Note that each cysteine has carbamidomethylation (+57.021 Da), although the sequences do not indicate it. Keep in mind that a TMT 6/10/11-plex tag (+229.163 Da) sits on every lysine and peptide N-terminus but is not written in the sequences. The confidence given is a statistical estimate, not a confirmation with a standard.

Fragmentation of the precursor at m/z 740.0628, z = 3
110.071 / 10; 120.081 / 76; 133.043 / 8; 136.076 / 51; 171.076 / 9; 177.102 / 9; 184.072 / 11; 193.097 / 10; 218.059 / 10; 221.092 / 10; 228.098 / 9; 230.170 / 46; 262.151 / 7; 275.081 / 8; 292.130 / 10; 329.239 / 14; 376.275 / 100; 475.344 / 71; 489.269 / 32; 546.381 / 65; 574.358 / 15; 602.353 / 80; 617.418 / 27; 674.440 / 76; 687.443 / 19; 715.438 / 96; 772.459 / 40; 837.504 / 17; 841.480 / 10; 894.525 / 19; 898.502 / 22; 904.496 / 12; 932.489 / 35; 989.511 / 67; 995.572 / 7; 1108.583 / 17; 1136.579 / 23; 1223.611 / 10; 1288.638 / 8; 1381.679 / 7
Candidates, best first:
1. VCLIGCGFSTGYGAAVK [99%]
Mods: only the fixed ones; Elemental formula: C93[13C]8H162N22[15N]2O27S2; Monoisotopic mass: 2217.1692 Da; Share of listed intensity explained: 92%; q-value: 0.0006; Protein match: All-trans-retinol dehydrogenase [NAD(+)] ADH7 (ADH7, P40394)
Peak assignments:
110.071 / 10 [none]; 120.081 / 76 [imm. F]; 133.043 / 8 [imm. C(cam)]; 136.076 / 51 [imm. Y]; 171.076 / 9 [none]; 177.102 / 9 [none]; 184.072 / 11 [none]; 193.097 / 10 [int GY-CO]; 218.059 / 10 [int GC]; 221.092 / 10 [int GY]; 228.098 / 9 [none]; 230.170 / 46 [tag ion]; 262.151 / 7 [none]; 275.081 / 8 [int GCG]; 292.130 / 10 [int GFS]; 329.239 / 14 [b1]; 376.275 / 100 [y1]; 475.344 / 71 [y2]; 489.269 / 32 [b2]; 546.381 / 65 [y3]; 574.358 / 15 [a3]; 602.353 / 80 [b3]; 617.418 / 27 [y4]; 674.440 / 76 [y5]; 687.443 / 19 [a4]; 715.438 / 96 [b4]; 772.459 / 40 [b5]; 837.504 / 17 [y6]; 841.480 / 10 [none]; 894.525 / 19 [y7]; 898.502 / 22 [none]; 904.496 / 12 [a6]; 932.489 / 35 [b6]; 989.511 / 67 [b7]; 995.572 / 7 [y8]; 1108.583 / 17 [a8]; 1136.579 / 23 [b8]; 1223.611 / 10 [b9]; 1288.638 / 8 [none]; 1381.679 / 7 [b11]

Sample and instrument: Sample species: Homo sapiens. Conditions of this sample: material: esophageal biopsy; multiplexed: Barrett's esophagus, paired adjacent normal and non-Barrett's control biopsies. Enzyme: trypsin. Instrument used: Q Exactive HF-X. Where isotope peaks gave a fragment's charge, it was converted to its singly charged m/z.